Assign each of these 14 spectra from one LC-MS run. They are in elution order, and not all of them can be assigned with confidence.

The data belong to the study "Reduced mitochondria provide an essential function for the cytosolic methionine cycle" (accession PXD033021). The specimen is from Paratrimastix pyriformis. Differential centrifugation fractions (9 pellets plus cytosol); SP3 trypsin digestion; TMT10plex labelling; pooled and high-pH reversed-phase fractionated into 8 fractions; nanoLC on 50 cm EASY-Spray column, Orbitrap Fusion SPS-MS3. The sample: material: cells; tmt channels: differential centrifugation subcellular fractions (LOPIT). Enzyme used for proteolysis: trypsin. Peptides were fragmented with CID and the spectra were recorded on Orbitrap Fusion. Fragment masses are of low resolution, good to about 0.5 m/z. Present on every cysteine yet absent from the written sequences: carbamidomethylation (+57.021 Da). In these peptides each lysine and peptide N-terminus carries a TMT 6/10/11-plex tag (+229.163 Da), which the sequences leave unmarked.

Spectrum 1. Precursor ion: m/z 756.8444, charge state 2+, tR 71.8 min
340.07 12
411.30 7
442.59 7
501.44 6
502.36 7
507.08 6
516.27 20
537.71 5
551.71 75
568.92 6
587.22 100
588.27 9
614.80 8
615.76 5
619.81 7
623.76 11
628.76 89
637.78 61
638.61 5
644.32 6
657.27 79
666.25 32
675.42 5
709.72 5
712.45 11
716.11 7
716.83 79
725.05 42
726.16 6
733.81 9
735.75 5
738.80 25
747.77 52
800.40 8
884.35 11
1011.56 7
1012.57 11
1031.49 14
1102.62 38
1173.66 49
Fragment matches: 637.78 b10^2+, 747.77 p-H2O^2+, 1173.66 b9, 1102.62 b8, 516.27 b7^2+, 1031.49 b7, 340.07 y3, 884.35 b6, 411.30 y4
Best candidate: GHTEDDFAATGY, almost certain, 99%
Modifications: only the fixed ones
Theoretical neutral mass: 1511.6731 Da
Precursor mass error: +0.7 ppm
Backbone bonds with an ion: 5 of 11
Cleavage: one end was not made by the enzyme
Order not shown by the fragments: G1-D6, G11-Y12

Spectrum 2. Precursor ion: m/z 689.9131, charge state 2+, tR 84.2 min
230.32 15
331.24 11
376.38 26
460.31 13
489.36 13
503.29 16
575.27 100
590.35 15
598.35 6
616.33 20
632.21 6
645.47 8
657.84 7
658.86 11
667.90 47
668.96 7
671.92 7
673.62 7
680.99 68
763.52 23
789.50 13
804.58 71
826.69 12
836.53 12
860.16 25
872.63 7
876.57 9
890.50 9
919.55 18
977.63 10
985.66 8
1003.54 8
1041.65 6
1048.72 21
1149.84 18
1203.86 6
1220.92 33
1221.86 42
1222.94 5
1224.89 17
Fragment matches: 575.27 b3, 804.58 y5, 680.99 p-H2O^2+, 376.38 y1, 1048.72 y7, 919.55 y6, 590.35 y3, 789.50 b5, 460.31 b2, 489.36 y2, 331.24 b1, 890.50 b6, 1003.54 b7, 985.66 b7-H2O, 872.63 b6-H2O, 673.62 y4-H2O
Best candidate: TQ[Deamidated]DITTLK, almost certain, 99%
Modifications: deamidation on Q2
Theoretical neutral mass: 1377.8121 Da
Precursor mass error: -0.3 ppm
Backbone bonds with an ion: 6 of 7
Order not shown by the fragments: I4-T5

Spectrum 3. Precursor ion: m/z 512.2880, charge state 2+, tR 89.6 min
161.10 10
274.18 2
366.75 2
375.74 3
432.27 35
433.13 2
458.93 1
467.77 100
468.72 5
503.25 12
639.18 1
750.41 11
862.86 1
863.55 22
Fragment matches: 432.27 y5, 863.55 b6, 503.25 p-H2O^2+, 750.41 b5, 161.10 y2, 375.74 b5^2+, 274.18 y3, 433.13 y5 13C
Best candidate: FQSSAIAA, highly likely, 85%
Modifications: only the fixed ones
Theoretical neutral mass: 1022.5600 Da
Precursor mass error: +1.5 ppm
Backbone bonds with an ion: 3 of 7
Cleavage: one end was not made by the enzyme
Order not shown by the fragments: F1-S3, S4-A5

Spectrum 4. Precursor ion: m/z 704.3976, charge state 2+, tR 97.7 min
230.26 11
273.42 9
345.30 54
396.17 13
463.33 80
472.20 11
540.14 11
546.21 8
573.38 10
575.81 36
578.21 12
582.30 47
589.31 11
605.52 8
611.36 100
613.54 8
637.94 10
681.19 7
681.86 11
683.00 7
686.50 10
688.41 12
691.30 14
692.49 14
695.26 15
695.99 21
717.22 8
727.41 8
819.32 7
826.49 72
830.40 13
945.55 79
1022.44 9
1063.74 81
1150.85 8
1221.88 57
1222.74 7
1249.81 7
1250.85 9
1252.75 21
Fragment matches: 1063.74 y7, 463.33 y2, 945.55 b6, 345.30 b1, 695.26 p-H2O^2+, 691.30 y4, 830.40 b5, 578.21 y3, 589.31 b3, 717.22 b4, 819.32 y5
Best candidate: N[Deamidated]PFQLDSK, almost certain, 99%
Modifications: deamidation on N1
Theoretical neutral mass: 1406.7811 Da
Precursor mass error: -0.3 ppm
Backbone bonds with an ion: 5 of 7
Order not shown by the fragments: P2-F3, S7-K8

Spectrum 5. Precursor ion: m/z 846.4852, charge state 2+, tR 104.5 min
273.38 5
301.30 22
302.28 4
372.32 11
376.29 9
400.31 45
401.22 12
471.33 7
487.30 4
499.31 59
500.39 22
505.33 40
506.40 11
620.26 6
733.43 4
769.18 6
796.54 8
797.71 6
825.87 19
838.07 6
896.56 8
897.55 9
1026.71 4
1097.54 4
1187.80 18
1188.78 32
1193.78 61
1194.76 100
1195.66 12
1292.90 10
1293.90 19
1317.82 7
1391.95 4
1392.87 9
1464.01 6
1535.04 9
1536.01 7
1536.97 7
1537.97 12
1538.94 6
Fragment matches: 1193.78 y8, 499.31 b3, 400.31 b2, 505.33 y2, 500.39 b3 13C, 301.30 b1, 1187.80 b9, 401.22 b2 13C, 372.32 a2, 506.40 y2 13C, 1292.90 y9, 376.29 y1, 896.56 y5, 796.54 b6, 471.33 a3, 620.26 y3, 273.38 a1, 733.43 y4, 487.30 y2-H2O, 1391.95 y10
Best candidate: AVVPAQ[Deamidated]YLDEK, highly likely, 95%
Modifications: deamidation on Q6
Theoretical neutral mass: 1690.9547 Da
Precursor mass error: +0.7 ppm
Backbone bonds with an ion: 8 of 10
Order not shown by the fragments: P4-Q6

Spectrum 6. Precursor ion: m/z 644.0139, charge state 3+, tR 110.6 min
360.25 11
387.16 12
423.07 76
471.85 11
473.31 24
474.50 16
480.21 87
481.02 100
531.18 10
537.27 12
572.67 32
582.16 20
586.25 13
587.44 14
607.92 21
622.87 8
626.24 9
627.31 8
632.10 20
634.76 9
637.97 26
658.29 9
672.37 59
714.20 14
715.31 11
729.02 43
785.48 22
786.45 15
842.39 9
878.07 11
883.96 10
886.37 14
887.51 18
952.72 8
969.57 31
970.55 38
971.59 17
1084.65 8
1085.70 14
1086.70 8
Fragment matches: 480.21 b6^2+, 423.07 b5^2+, 572.67 b8^2+, 969.57 y10, 473.31 y5, 785.48 y8, 607.92 b9^2+, 714.20 y7 or y14^2+, 586.25 y6, 360.25 y4, 842.39 b14^2+, 1084.65 y11, 952.72 y10-NH3
Best candidate: DRPMDDLAAQIIGGAR selected as M+2, more likely than not, 65% or DRPMDDLAAQ[Deamidated]IIGGAR selected as M+1, less likely, 35%
Deamidation and a 13C precursor both add about 1 Da.

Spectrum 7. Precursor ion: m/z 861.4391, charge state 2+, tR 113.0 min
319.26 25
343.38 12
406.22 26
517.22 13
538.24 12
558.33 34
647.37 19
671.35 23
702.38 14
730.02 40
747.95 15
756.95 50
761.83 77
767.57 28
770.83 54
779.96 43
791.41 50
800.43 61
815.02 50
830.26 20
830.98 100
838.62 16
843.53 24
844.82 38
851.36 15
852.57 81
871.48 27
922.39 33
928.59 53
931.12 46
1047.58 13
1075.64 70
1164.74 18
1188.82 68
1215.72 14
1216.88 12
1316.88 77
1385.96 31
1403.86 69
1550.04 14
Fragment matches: 852.57 p-H2O^2+, 1316.88 b11, 1075.64 b9, 1403.86 b12, 1188.82 b10, 800.43 b6, 928.59 b8, 558.33 b4, 922.39 y8, 871.48 b7, 406.22 y3, 319.26 y2, 843.53 a7, 671.35 b5, 647.37 y5, 1164.74 y10, 851.36 y7, 1047.58 a9, 517.22 y4-NH3 or y9-H2O^2+
Best candidate: GAAEIEAGFLQSHY, almost certain, 99%
Modifications: only the fixed ones
Theoretical neutral mass: 1720.8623 Da
Precursor mass error: +0.8 ppm
Backbone bonds with an ion: 9 of 13
Cleavage: one end was not made by the enzyme
Order not shown by the fragments: G1-E4, H13-Y14

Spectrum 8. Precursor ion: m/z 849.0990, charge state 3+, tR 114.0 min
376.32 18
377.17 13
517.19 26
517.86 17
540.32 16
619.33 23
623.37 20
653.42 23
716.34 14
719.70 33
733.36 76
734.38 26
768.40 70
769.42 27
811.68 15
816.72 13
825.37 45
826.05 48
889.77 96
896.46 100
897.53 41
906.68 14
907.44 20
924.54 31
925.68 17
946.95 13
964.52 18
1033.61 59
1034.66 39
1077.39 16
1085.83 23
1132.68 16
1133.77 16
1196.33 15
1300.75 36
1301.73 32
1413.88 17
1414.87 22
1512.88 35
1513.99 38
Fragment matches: 896.46 y5, 889.77 y13^2+, 733.36 y4, 768.40 b4, 1033.61 y6, 825.37 b5 or b12^2+, 897.53 y5 13C, 1034.66 y6 13C, 1513.99 b11 13C, 1300.75 b9, 1512.88 b11, 1301.73 b9 13C, 924.54 b6, 769.42 b4 13C, 734.38 y4 13C, 517.19 y6^2+, 1085.83 b16^2+, 619.33 y3, 653.42 b3, 907.44 b6-NH3 or b13^2+, 623.37 y8^2+, 376.32 y1, 925.68 b6 13C, 540.32 b2, 1077.39 y16^2+, 1132.68 y7, 811.68 y11^2+, 716.34 y4-NH3, 946.95 y14^2+
Best candidate: YFLN[Deamidated]GVCTDIVHYNNEK, almost certain, 98%
Modifications: deamidation on N4
Theoretical neutral mass: 2544.2725 Da
Precursor mass error: +1.1 ppm
Backbone bonds with an ion: 12 of 16
Order not shown by the fragments: G5-V6, C7-D9, N15-E16

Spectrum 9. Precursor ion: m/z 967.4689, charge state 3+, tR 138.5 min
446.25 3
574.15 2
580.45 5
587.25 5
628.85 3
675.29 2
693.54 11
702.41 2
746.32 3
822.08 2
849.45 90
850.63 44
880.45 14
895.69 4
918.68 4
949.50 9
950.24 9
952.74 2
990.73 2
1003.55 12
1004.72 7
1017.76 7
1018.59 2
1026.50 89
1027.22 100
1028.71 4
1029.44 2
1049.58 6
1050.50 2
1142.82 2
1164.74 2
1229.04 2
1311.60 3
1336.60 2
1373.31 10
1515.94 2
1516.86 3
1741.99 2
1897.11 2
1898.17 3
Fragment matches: 849.45 y7, 1026.50 b17^2+, 850.63 y7 13C, 880.45 b22^3+, 1003.55 b8, 693.54 b11^2+, 949.50 y16^2+, 1017.76 b17-H2O^2+, 1004.72 b8 13C, 580.45 b9^2+, 895.69 b15^2+, 746.32 b5, 446.25 b2, 1516.86 y13 13C, 628.85 b10^2+, 1515.94 y13, 822.08 b14^2+, 675.29 b4
Best candidate: SEQTAAADRPEGSLFFDPMAMRPF, highly likely, 90%
Modifications: only the fixed ones
Theoretical neutral mass: 2899.3836 Da
Precursor mass error: +0.4 ppm
Backbone bonds with an ion: 11 of 23
Cleavage: one end was not made by the enzyme
Order not shown by the fragments: S1-E2, Q3-T4, A6-D8, G12-L14, F16-D17, P18-R22, P23-F24

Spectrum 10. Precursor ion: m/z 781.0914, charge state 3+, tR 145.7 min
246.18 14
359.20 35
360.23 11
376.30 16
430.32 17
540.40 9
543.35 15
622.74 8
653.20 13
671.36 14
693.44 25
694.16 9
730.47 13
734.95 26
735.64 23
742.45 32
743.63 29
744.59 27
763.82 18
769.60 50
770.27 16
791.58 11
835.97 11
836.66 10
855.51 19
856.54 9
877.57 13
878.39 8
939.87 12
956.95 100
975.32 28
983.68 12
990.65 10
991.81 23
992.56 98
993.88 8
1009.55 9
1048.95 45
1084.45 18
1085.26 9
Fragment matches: 956.95 b15^2+, 1048.95 b17^2+, 359.20 y3, 742.45 y7, 734.95 b11-H2O^2+, 693.44 b10^2+, 855.51 y8, 430.32 y4, 543.35 y5, 246.18 y2, 671.36 y6, 360.23 y3 13C, 835.97 b13^2+, 791.58 b12-H2O^2+, 856.54 y8 13C
Best candidate: FVMSNSFTNQTLAQLAIAR, almost certain, 99%
Modifications: only the fixed ones
Theoretical neutral mass: 2340.2463 Da
Precursor mass error: +2.6 ppm
Backbone bonds with an ion: 8 of 18
Cleavage: one end was not made by the enzyme
Order not shown by the fragments: F1-Q10, A18-R19

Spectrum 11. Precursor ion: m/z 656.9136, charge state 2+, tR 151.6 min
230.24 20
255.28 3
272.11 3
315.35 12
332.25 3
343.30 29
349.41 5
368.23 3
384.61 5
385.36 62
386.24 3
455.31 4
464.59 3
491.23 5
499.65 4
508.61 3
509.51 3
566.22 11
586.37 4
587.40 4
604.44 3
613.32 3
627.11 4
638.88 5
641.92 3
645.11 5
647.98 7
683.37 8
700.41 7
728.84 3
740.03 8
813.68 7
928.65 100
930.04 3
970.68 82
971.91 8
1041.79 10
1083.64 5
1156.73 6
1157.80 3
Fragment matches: 928.65 b6, 970.68 y8, 385.36 y3, 343.30 b1, 315.35 a1, 1041.79 b7, 813.68 b5, 647.98 p-H2O^2+, 700.41 b4, 587.40 b3, 386.24 y3 13C, 255.28 y2-NH3, 272.11 y2, 368.23 y3-NH3
Best candidate: LPFLLDLPR, almost certain, 99%
Modifications: only the fixed ones
Theoretical neutral mass: 1311.8117 Da
Precursor mass error: +0.7 ppm
Backbone bonds with an ion: 6 of 8
Order not shown by the fragments: P2-F3, P8-R9

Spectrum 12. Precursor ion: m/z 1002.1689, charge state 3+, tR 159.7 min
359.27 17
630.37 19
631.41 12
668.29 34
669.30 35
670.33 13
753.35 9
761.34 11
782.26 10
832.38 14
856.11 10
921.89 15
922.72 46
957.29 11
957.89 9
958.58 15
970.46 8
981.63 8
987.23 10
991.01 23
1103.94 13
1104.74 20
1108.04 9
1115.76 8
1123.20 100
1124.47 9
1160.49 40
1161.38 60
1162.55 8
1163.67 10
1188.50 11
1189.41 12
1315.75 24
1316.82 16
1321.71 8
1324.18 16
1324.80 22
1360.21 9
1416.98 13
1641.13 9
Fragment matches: 1315.75 b10, 630.37 y6, 359.27 y3, 1316.82 b10 13C, 921.89 b15^2+, 832.38 y8, 761.34 y7, 1188.50 b20^2+ or a9, 753.35 b5, 957.89 b16^2+, 970.46 b7-NH3, 1115.76 b8
Best candidate: GFGYVSFQTVEQAQAAMQAMN[Deamidated]GVAIR, highly likely, 90%
Modifications: deamidation on N21
Theoretical neutral mass: 3003.4786 Da
Precursor mass error: +2.1 ppm
Backbone bonds with an ion: 9 of 25
Order not shown by the fragments: G1-V5, S6-Q8, T9-V10, E11-A15, M17-Q18, N21-V23, A24-R26

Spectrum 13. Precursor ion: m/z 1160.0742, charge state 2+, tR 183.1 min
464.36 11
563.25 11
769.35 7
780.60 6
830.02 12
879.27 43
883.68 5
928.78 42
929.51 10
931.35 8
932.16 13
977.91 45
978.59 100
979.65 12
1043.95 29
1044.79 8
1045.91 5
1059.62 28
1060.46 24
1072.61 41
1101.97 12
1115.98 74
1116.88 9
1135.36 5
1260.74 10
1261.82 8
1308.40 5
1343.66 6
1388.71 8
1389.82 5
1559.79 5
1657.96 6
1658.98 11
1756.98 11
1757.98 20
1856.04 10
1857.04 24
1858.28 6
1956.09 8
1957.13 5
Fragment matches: 1059.62 b7, 1060.46 b7 13C, 1756.98 b14, 464.36 y5, 563.25 y6, 1260.74 y13, 1856.04 b15, 1261.82 y13 13C, 1388.71 y15, 1657.96 b13, 1389.82 y15 13C
Best candidate: LFDYYGAPDATDVVVVMGSA, highly likely, 90%
Modifications: only the fixed ones
Theoretical neutral mass: 2318.1343 Da
Precursor mass error: -0.2 ppm
Backbone bonds with an ion: 5 of 19
Cleavage: one end was not made by the enzyme
Order not shown by the fragments: L1-Y5, G6-A7, P8-V13, V16-A20

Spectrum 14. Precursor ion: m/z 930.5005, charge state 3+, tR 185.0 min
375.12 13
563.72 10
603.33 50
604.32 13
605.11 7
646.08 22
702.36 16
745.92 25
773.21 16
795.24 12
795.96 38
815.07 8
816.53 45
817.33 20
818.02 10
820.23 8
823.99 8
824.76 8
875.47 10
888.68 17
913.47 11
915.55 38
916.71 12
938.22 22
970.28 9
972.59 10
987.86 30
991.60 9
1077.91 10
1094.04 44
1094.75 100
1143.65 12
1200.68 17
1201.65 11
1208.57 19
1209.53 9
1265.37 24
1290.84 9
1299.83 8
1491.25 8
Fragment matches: 603.33 y5, 816.53 y7, 1094.04 b19^2+, 915.55 y8, 987.86 b17^2+, 745.92 b12^2+, 938.22 b16^2+, 646.08 b10^2+, 1208.57 b21^2+, 888.68 b15^2+, 1200.68 y11, 702.36 y6, 375.12 y3, 604.32 y5 13C, 1143.65 y10 or b9, 795.24 b13^2+, 916.71 y8 13C, 1201.65 y11 13C, 823.99 y15^2+ or b14^2+, 1299.83 y12
Best candidate: TTPDELGSLFAEVGEVVNVN[Deamidated]IISR, more likely than not, 80%